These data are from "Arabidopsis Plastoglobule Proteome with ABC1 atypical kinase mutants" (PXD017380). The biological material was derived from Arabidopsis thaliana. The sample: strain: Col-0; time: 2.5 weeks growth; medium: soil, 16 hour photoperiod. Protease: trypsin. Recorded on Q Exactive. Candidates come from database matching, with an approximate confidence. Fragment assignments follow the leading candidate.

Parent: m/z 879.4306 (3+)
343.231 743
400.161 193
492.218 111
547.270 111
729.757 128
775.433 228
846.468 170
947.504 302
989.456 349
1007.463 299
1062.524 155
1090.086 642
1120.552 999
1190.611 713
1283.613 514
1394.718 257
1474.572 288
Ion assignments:
  1120.55 b9
  343.23 y3
  1190.61 y12
  1283.61 b10
  989.46 b8-H2O
  947.50 y9
  1007.46 b8
  775.43 y7
  400.16 b3
  846.47 y8
Match: FDHPYISFLYYGADTAGDFIPVK [highly likely, 90%]
Mods: none; Molecular formula: C128H174N26O35; Monoisotopic mass: 2635.2635 Da; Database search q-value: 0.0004; Neutral mass: 2635.270 Da; Order not fixed by the main ion series: F1-H3, P4-F8, G12-D14, G17-I20, P21-K23